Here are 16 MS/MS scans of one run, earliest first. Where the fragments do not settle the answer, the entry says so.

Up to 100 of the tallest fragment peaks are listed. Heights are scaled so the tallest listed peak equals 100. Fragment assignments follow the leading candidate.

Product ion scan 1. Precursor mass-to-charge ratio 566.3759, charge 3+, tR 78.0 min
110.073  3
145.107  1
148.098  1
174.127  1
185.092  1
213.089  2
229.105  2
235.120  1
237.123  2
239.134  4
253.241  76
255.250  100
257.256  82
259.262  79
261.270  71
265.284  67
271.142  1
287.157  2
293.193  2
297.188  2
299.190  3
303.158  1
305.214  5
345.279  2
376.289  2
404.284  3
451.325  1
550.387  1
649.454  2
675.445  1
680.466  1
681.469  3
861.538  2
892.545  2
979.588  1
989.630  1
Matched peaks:
| m/z | ion |
|---|---|
| 451.325 | y1 +K[TMTpro] |
| 550.387 | y2 +V |
| 649.454 | y3 +V |
| 861.538 | y5 +PD |
| 404.284 | b1 +[TMTpro]-V |
| 376.289 | a1 |
| 305.214 | whole tag |
Candidate: [TMTpro]-VK[TMTpro]PDVVK[TMTpro] [90%]
Modified residues: a TMTpro tag on the N-terminus, a TMTpro tag on K2 and a TMTpro tag on K7
Calculated mass: 1696.1069 Da
Mass error: -0.6 ppm
Explained intensity: 3%
Cleavages seen: 5 of 6

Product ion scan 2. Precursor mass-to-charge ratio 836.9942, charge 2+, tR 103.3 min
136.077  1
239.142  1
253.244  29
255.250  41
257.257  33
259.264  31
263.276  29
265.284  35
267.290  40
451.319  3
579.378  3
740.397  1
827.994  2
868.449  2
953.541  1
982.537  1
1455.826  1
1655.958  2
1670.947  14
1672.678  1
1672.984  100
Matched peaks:
| m/z | ion |
|---|---|
| 451.319 | y1 +K[TMTpro] |
| 579.378 | y2 +Q |
| 827.994 | precursor-H2O(2+) |
| 1672.984 | precursor |
Candidate: [TMTpro]-FSEEIALQK[TMTpro] [90%]
Modified residues: a TMTpro tag on the N-terminus and a TMTpro tag on K9
Calculated mass: 1671.9693 Da
Mass error: +2.7 ppm
Explained intensity: 29%
Cleavages seen: 2 of 8

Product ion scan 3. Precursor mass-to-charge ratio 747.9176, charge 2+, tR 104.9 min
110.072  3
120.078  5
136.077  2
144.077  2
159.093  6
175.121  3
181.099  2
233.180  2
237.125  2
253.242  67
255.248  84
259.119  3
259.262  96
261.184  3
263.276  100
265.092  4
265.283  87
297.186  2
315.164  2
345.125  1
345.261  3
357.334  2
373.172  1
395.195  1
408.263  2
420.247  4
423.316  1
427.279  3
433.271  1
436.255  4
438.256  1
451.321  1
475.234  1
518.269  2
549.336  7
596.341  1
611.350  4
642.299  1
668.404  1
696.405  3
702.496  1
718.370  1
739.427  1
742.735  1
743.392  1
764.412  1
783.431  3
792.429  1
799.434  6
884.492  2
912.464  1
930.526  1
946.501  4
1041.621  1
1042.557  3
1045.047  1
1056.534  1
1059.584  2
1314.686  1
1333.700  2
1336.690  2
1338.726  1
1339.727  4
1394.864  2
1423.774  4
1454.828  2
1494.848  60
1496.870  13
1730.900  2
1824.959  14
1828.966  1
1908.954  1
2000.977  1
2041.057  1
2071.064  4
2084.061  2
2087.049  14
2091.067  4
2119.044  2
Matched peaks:
| m/z | ion |
|---|---|
| 451.321 | y1 +K[TMTpro] |
| 611.350 | y2 +C[Carbamidomethyl] |
| 799.434 | y4 +ST |
| 946.501 | y5 +F |
| 1059.584 | y6 +L |
| 436.255 | b1 +[TMTpro]-M |
| 549.336 | b2 +L |
| 696.405 | b3 +F |
| 783.431 | b4 +S |
| 884.492 | b5 +T |
| 1042.557 | y6-NH3 |
| 408.263 | a1 |
| 668.404 | a3 |
| 120.078 | immonium F |
Candidate: [TMTpro]-MLFSTC[Carbamidomethyl]K[TMTpro] [90%]
Modified residues: a TMTpro tag on the N-terminus, carbamidomethylation on C6 and a TMTpro tag on K7
Calculated mass: 1493.8231 Da
Mass error: -1.7 ppm
Explained intensity: 7%
Cleavages seen: 6 of 6

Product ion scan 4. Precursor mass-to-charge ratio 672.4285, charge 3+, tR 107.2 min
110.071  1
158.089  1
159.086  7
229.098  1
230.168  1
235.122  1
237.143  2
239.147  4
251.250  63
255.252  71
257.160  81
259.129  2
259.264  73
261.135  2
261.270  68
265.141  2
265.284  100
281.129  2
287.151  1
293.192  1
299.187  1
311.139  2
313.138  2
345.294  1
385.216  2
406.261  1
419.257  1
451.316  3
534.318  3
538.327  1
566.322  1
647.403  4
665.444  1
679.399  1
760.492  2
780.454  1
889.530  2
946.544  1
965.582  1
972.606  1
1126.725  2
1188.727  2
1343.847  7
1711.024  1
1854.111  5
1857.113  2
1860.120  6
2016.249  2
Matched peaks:
| m/z | ion |
|---|---|
| 451.316 | y1 +K[TMTpro] |
| 1126.725 | y4 +GWK[TMTpro] |
| 406.261 | b1 +[TMTpro]-T |
| 534.318 | b2 +Q |
| 647.403 | b3 +I |
| 760.492 | b4 +L |
| 889.530 | b5 +E |
| 946.544 | b6 +G |
Candidate: [TMTpro]-TQILEGWK[TMTpro]K[TMTpro] [90%]
Modified residues: a TMTpro tag on the N-terminus, a TMTpro tag on K8 and a TMTpro tag on K9
Calculated mass: 2014.2397 Da
Mass error: +11.9 ppm
Explained intensity: 3%
Cleavages seen: 7 of 8

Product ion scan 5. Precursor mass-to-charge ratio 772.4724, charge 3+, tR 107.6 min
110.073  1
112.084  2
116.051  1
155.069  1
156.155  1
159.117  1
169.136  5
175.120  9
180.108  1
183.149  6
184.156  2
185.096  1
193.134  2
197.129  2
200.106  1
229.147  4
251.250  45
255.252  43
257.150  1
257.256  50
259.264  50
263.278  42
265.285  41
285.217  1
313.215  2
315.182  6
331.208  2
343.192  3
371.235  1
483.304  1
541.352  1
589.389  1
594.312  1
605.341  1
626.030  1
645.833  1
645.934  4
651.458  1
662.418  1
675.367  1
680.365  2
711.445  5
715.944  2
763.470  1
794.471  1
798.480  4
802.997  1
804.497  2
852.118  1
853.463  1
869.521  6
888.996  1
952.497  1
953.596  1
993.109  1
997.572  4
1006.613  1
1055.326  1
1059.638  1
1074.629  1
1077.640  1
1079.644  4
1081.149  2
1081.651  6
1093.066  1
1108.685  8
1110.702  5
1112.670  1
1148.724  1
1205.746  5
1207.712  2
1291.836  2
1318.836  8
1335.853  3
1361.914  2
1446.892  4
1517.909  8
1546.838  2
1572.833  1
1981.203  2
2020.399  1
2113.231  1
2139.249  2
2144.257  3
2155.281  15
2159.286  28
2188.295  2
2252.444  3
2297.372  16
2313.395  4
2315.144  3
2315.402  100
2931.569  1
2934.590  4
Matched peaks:
| m/z | ion |
|---|---|
| 175.120 | y1 +R |
| 331.208 | y3 +GV |
| 711.445 | y7 |
| 798.480 | y8 +S |
| 869.521 | y9 +A |
| 997.572 | y10 +Q |
| 1207.712 | y12 +PL |
| 1108.685 | b5 |
| 1205.746 | b6 +P |
| 1318.836 | b7 +L |
| 1446.892 | b8 +Q |
| 1517.909 | b9 +A |
| 802.997 | b10(2+) +S |
| 993.109 | b14(2+) |
| 794.471 | b10-NH3(2+) |
| 2315.402 | precursor |
Candidate: [TMTpro]-K[TMTpro]VTGNPLQASPVALGVR [90%]
Modified residues: a TMTpro tag on the N-terminus and a TMTpro tag on K1
Calculated mass: 2314.3982 Da
Mass error: -1.2 ppm
Explained intensity: 26%
Cleavages seen: 8 of 16

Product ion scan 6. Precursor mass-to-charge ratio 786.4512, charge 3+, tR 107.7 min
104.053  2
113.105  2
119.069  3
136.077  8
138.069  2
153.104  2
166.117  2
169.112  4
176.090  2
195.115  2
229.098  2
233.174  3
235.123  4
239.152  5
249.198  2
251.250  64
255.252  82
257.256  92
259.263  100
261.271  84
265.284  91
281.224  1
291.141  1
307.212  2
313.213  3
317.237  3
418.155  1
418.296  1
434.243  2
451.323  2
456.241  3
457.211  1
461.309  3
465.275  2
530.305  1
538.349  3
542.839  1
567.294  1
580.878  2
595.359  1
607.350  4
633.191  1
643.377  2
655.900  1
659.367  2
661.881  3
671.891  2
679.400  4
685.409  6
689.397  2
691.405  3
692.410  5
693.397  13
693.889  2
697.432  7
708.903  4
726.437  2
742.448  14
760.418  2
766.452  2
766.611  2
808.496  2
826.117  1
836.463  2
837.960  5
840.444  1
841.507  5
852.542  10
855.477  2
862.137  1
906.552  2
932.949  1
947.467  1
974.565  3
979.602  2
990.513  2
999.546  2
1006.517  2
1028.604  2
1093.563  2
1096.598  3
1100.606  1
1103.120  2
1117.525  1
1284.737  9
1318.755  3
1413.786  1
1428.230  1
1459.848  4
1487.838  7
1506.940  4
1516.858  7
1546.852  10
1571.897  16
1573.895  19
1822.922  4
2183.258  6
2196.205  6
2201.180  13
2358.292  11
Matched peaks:
| m/z | ion |
|---|---|
| 451.323 | y1 +K[TMTpro] |
| 538.349 | y2 +S |
| 685.409 | y3 +F |
| 742.448 | y4 +G |
| 841.507 | y5 +V |
| 852.542 | b2 +[TMTpro]-K[TMTpro]D |
| 607.350 | b5(2+) +PYT |
| 1284.737 | b6 +A |
| 693.397 | b7(2+) +T |
| 1516.858 | b8 +M |
| 104.053 | immonium M |
| 136.077 | immonium Y |
Candidate: [TMTpro]-K[TMTpro]DPYTATMVGFSK[TMTpro] [90%]
Modified residues: a TMTpro tag on the N-terminus, a TMTpro tag on K1 and a TMTpro tag on K13
Calculated mass: 2356.3282 Da
Mass error: +1.5 ppm
Explained intensity: 10%
Cleavages seen: 9 of 12

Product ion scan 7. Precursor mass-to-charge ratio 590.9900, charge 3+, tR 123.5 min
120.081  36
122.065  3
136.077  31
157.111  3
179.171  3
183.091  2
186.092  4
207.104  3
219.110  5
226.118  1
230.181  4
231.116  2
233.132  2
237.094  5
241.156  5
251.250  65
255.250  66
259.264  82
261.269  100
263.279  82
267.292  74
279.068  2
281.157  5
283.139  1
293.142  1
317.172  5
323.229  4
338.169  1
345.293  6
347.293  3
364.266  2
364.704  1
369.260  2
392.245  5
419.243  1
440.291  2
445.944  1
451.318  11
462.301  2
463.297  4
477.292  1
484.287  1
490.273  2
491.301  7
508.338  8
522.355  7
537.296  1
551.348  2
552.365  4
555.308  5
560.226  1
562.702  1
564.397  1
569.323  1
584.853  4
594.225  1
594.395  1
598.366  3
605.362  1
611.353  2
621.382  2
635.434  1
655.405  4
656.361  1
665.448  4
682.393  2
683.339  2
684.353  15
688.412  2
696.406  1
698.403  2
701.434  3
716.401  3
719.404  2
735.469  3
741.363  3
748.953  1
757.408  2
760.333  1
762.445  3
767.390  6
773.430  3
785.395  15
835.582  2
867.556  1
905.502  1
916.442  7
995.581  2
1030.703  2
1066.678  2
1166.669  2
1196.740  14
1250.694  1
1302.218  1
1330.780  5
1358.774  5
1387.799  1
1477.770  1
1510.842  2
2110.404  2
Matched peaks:
| m/z | ion |
|---|---|
| 451.318 | y1 +K[TMTpro] |
| 508.338 | y2 +G |
| 655.405 | y3 +F |
| 392.245 | b1 +[TMTpro]-S |
| 555.308 | b2 +Y |
| 684.353 | b3 +E |
| 785.395 | b4 +T |
| 916.442 | b5 +M |
| 537.296 | b2-H2O |
| 767.390 | b4-H2O |
| 656.361 | a3 |
| 120.081 | immonium F |
| 136.077 | immonium Y |
Candidate: [TMTpro]-SYETMLSFGK[TMTpro] [99%]
Modified residues: a TMTpro tag on the N-terminus and a TMTpro tag on K10
Calculated mass: 1769.9519 Da
Mass error: -2.1 ppm
Explained intensity: 18%
Cleavages seen: 8 of 9

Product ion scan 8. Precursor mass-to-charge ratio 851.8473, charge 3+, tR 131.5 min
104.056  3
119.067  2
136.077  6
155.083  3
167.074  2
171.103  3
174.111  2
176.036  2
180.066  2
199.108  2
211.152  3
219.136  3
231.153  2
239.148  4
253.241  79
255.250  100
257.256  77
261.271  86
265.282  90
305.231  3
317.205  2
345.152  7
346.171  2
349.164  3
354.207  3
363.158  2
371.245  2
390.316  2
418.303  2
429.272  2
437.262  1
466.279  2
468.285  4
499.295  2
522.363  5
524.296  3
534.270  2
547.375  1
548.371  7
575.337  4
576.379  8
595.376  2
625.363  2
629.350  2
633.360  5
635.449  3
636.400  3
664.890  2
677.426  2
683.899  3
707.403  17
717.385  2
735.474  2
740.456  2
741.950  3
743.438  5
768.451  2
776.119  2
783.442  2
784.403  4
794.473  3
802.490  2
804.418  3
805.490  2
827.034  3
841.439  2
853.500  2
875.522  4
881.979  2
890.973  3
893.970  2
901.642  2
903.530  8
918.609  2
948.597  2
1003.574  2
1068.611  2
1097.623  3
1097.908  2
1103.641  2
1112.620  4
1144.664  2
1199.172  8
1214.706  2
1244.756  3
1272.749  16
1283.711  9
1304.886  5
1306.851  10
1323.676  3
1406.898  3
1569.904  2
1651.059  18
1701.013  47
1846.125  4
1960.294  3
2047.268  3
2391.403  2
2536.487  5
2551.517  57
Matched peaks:
| m/z | ion |
|---|---|
| 548.371 | y2 +PK[TMTpro] |
| 1406.898 | y7 |
| 1068.611 | y14(2+) |
| 418.303 | b1 +[TMTpro]-L |
| 576.379 | b3 +SA |
| 707.403 | b4 +M |
| 903.530 | b6 +PV |
| 1003.574 | b13(2+) |
Candidate: [TMTpro]-LSAMPVPFTPEVK[TMTpro]PK[TMTpro] [90%]
Modified residues: a TMTpro tag on the N-terminus, a TMTpro tag on K13 and a TMTpro tag on K15
Calculated mass: 2552.5222 Da
Mass error: -0.8 ppm
Explained intensity: 6%
Cleavages seen: 6 of 14

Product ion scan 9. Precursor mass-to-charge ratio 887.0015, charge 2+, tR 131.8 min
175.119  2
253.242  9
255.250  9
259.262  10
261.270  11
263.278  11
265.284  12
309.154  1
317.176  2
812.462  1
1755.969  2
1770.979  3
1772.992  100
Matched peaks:
| m/z | ion |
|---|---|
| 175.119 | y1 +R |
| 812.462 | y7 |
| 1772.992 | precursor |
Candidate: [TMTpro]-GWTQALGPEQLLR [60%]

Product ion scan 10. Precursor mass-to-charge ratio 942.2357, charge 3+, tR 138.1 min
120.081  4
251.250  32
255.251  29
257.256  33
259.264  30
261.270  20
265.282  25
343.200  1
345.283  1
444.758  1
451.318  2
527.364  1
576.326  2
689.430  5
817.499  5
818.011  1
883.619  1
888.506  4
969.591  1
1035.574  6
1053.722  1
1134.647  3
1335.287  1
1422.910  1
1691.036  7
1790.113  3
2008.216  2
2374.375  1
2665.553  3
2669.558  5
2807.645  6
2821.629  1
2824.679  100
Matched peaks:
| m/z | ion |
|---|---|
| 451.318 | y1 +K[TMTpro] |
| 883.619 | y2 +K[TMTpro] |
| 1053.722 | y4 +GL |
| 527.364 | y4(2+) |
| 1422.910 | y9 |
| 1691.036 | y12 +GPN |
| 1790.113 | y13 +V |
| 2008.216 | y15 +AF |
| 576.326 | b3 +[TMTpro]-VGD |
| 888.506 | b6 +LQA |
| 1035.574 | b7 +F |
| 1134.647 | b8 +V |
| 2374.375 | b19 |
| 2824.679 | precursor |
| 120.081 | immonium F |
Candidate: [TMTpro]-VGDLQAFVGPNAGGIAGLK[TMTpro]K[TMTpro] [90%]
Modified residues: a TMTpro tag on the N-terminus, a TMTpro tag on K19 and a TMTpro tag on K20
Calculated mass: 2823.6792 Da
Mass error: +2.1 ppm
Explained intensity: 41%
Cleavages seen: 9 of 19

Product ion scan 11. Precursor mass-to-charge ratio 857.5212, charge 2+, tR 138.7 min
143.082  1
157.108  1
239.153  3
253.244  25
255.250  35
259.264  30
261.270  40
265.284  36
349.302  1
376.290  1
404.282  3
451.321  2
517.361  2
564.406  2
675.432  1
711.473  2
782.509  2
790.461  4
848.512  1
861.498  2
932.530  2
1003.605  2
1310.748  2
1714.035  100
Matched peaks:
| m/z | ion |
|---|---|
| 451.321 | y1 +K[TMTpro] |
| 564.406 | y2 +L |
| 711.473 | y3 +F |
| 782.509 | y4 +A |
| 1310.748 | y10 |
| 404.282 | b1 +[TMTpro]-V |
| 517.361 | b2 +L |
| 675.432 | b4 +AS |
| 790.461 | b5 +D |
| 861.498 | b6 +A |
| 932.530 | b7 +A |
| 376.290 | a1 |
| 848.512 | precursor-H2O(2+) |
| 1714.035 | precursor |
Candidate: [TMTpro]-VLASDAAAFLK[TMTpro] [90%]
Modified residues: a TMTpro tag on the N-terminus and a TMTpro tag on K11
Calculated mass: 1713.0322 Da
Mass error: -2.5 ppm
Explained intensity: 42%
Cleavages seen: 9 of 10

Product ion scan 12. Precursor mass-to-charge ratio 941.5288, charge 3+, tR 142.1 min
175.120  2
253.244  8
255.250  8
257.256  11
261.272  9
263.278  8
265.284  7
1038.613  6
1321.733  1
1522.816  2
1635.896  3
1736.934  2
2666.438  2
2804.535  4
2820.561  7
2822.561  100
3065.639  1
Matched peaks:
| m/z | ion |
|---|---|
| 175.120 | y1 +R |
| 1038.613 | b4 |
| 1321.733 | b6 +PW |
| 1522.816 | b8 +NS |
| 1635.896 | b9 +I |
| 1736.934 | b10 +T |
| 2822.561 | precursor |
Candidate: [TMTpro]-GK[TMTpro]EDPWNSITSGALTGAVLAAR [90%]
Modified residues: a TMTpro tag on the N-terminus and a TMTpro tag on K2
Calculated mass: 2821.5583 Da
Mass error: +2.2 ppm
Explained intensity: 64%
Cleavages seen: 6 of 21

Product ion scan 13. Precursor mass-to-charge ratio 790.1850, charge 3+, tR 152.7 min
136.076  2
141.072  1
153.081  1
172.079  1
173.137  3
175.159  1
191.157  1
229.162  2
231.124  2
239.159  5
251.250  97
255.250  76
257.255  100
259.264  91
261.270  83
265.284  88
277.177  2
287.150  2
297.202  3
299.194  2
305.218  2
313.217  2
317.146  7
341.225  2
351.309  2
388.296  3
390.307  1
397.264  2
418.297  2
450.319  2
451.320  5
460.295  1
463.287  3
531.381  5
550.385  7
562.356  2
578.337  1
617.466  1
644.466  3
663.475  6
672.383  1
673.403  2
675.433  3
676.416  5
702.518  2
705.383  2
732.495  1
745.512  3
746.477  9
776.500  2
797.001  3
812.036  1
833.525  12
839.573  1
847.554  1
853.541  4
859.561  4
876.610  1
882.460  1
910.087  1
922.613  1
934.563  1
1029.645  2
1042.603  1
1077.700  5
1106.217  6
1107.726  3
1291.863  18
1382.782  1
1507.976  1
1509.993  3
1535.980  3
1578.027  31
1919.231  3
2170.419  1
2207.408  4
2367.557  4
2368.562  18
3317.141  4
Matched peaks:
| m/z | ion |
|---|---|
| 451.320 | y1 +K[TMTpro] |
| 550.385 | y2 +V |
| 663.475 | y3 +L |
| 1077.700 | y7 |
| 1509.993 | y8 +K[TMTpro] |
| 812.036 | y9(2+) +I |
| 847.554 | y10(2+) +A |
| 463.287 | b2 +[TMTpro]-GT |
| 562.356 | b3 +V |
| 675.433 | b4 +L |
| 746.477 | b5 +A |
| 859.561 | b6 +I |
| 1291.863 | b7 +K[TMTpro] |
| 1535.980 | b9 +PF |
| 797.001 | b10(2+) +G |
| 853.541 | b11(2+) +I |
| 910.087 | b12(2+) +L |
| 1507.976 | a9 |
| 2368.562 | precursor |
Candidate: [TMTpro]-GTVLAIK[TMTpro]PFGILVK[TMTpro] [90%]
Modified residues: a TMTpro tag on the N-terminus, a TMTpro tag on K7 and a TMTpro tag on K14
Calculated mass: 2367.5439 Da
Mass error: -4.5 ppm
Explained intensity: 12%
Cleavages seen: 11 of 13
Further peaks fit a co-eluting peptide: [TMTpro]-LLLTPWVK[TMTpro]/2 at m/z 789.52, with b2 531.381, b3 644.466, b4 745.512, y4 833.525, y5 934.563

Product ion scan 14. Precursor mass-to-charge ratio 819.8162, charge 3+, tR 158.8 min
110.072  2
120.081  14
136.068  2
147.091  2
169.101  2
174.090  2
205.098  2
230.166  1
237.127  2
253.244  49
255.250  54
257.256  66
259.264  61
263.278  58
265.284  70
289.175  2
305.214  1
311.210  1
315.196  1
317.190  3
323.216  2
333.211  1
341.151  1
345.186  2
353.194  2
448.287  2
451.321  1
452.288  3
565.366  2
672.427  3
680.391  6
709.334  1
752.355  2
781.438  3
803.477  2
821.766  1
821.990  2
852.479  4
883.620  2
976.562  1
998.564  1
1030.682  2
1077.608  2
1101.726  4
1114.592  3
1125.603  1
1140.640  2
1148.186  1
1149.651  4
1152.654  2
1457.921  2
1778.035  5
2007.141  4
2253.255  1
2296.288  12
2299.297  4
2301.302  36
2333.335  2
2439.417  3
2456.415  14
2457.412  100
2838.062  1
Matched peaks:
| m/z | ion |
|---|---|
| 451.321 | y1 +K[TMTpro] |
| 883.620 | y2 +K[TMTpro] |
| 1030.682 | y3 +F |
| 1101.726 | y4 +A |
| 672.427 | y6(2+) +LE |
| 803.477 | y8(2+) +FD |
| 1778.035 | y10 +TA |
| 452.288 | b1 +[TMTpro]-F |
| 565.366 | b2 +L |
| 680.391 | b3 +D |
| 781.438 | b4 +T |
| 852.479 | b5 +A |
| 1114.592 | b7 +FD |
| 2457.412 | precursor |
| 120.081 | immonium F |
| 305.214 | whole tag |
Candidate: [TMTpro]-FLDTAFDLEAFK[TMTpro]K[TMTpro] [90%]
Modified residues: a TMTpro tag on the N-terminus, a TMTpro tag on K12 and a TMTpro tag on K13
Calculated mass: 2456.4137 Da
Mass error: +5.3 ppm
Explained intensity: 24%
Cleavages seen: 10 of 12

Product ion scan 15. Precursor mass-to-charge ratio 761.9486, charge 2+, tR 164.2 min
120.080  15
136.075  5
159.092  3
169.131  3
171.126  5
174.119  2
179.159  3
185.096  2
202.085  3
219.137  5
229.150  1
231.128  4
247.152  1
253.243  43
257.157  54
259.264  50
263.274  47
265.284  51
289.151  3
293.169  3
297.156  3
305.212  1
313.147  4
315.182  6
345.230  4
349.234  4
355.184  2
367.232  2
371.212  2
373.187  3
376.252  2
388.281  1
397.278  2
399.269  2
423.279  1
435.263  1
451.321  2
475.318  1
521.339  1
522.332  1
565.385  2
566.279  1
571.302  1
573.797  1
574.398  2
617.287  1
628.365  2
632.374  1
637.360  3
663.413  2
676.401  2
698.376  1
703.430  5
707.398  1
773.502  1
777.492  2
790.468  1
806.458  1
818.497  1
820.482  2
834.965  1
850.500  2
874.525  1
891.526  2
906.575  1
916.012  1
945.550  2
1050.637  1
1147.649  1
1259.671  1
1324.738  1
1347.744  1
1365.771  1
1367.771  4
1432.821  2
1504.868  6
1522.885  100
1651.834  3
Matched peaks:
| m/z | ion |
|---|---|
| 820.482 | y7 |
| 1147.649 | y10 +VVE |
| 376.252 | b1 +[TMTpro]-A |
| 475.318 | b2 +V |
| 574.398 | b3 +V |
| 703.430 | b4 +E |
| 850.500 | b5 +F |
| 1522.885 | precursor |
| 120.080 | immonium F |
| 305.212 | whole tag |
Candidate: [TMTpro]-AVVEFLSNLAR [90%]
Modified residues: a TMTpro tag on the N-terminus
Calculated mass: 1521.8840 Da
Mass error: -0.9 ppm
Explained intensity: 25%
Cleavages seen: 5 of 10

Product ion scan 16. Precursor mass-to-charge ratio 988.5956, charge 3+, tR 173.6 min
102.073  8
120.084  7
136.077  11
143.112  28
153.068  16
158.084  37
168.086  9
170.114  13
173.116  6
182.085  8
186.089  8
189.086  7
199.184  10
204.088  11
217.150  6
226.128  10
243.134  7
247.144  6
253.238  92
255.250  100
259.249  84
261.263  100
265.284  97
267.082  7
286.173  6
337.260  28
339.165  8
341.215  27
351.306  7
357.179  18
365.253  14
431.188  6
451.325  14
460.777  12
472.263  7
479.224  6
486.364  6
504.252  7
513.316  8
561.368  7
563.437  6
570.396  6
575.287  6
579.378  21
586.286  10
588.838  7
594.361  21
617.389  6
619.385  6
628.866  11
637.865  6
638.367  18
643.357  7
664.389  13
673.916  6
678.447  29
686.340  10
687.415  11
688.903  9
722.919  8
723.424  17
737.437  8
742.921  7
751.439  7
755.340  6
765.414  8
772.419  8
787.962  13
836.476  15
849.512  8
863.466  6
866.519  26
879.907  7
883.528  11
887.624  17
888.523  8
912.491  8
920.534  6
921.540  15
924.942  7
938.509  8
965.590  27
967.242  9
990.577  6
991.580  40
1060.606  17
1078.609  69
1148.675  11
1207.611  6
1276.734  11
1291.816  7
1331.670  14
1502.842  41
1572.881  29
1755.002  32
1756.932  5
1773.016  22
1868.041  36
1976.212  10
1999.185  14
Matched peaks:
| m/z | ion |
|---|---|
| 451.325 | y1 +K[TMTpro] |
| 579.378 | y2 +Q |
| 678.447 | y3 +V |
| 866.519 | y5 +ST |
| 965.590 | y6 +V |
| 920.534 | b7 |
| 991.580 | b8 +A |
| 1078.609 | b9 +S |
| 1572.881 | b15 |
| 1773.016 | b17 +VT |
| 1999.185 | b19 +LL |
| 561.368 | y2-H2O |
| 849.512 | y5-NH3 |
| 1060.606 | b9-H2O |
| 1755.002 | b17-H2O |
Candidate: [TMTpro]-ALSGTSVASPVVAGAVTLLVSTVQK[TMTpro] [90%]
Modified residues: a TMTpro tag on the N-terminus and a TMTpro tag on K25
Calculated mass: 2962.7564 Da
Mass error: +2.9 ppm
Explained intensity: 21%
Cleavages seen: 10 of 24

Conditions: The sample was sourced from Cricetulus griseus. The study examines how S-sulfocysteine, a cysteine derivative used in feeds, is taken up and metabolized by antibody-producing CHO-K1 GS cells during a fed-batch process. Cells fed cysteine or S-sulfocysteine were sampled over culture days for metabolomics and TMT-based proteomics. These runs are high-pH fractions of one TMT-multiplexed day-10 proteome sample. Sample conditions: run type: fraction series; strain: CHO-K1 GS; material: cells; extract: tryptic peptides, high pH reversed-phase fraction; fraction: fraction 4. The digestion used trypsin. Recorded on timsTOF Pro.